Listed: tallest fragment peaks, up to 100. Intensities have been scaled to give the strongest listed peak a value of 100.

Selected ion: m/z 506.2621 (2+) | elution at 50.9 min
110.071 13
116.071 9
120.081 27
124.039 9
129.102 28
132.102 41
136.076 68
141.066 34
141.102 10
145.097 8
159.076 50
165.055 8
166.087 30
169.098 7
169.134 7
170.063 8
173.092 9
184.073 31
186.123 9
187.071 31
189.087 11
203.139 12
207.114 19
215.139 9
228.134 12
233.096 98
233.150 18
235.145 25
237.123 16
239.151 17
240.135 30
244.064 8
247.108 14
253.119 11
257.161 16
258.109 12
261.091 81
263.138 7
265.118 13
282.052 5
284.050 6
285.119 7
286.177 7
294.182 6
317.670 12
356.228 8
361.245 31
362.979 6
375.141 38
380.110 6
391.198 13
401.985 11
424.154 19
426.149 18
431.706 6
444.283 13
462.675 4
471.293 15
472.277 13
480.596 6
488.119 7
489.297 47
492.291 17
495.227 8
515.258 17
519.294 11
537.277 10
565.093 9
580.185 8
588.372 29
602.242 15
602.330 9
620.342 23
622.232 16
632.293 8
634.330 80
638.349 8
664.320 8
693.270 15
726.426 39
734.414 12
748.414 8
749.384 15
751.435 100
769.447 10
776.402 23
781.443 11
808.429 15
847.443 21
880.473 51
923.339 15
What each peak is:
- 132.102: y1 +L
- 233.150: y2 +T
- 361.245: y3 +K
- 588.372: y5 +VQ
- 751.435: y6 +Y
- 880.473: y7 +E
- 261.091: b2 +ME
- 424.154: b3 +Y
- 215.139: y2-18
- 471.293: y4-18
- 472.277: y4-17
- 286.177: y5-17^2+
- 734.414: y6-17
- 431.706: b7-18^2+
- 233.096: a2
- 356.228: int VQK
- 391.198: int YVQ
- 519.294: int YVQK
- 136.076: imm. Y
Proposed peptide: MEYVQKTL (prob. 0.99)
PTMs: none
Chemical formula: C45H74N10O14S
Monoisotopic mass: 1010.5107 Da
Mass error: -1.0 ppm
Share of listed intensity explained: 35%
Bonds covered: 6 of 7
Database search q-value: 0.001
Measured neutral mass: 1010.510 Da
Residues the ladder does not order: V4-Q5

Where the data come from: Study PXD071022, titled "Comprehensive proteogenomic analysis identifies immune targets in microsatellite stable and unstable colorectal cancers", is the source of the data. The sample is from Homo sapiens. Experimental condition: material: primary tumor tissue (large intestine); clinical group: colorectal adenocarcinoma; extract: HLA class I peptides (W6/32 immunoprecipitation). Note that the peptides were measured with no protease digestion. Instrument of acquisition: Orbitrap Ascend.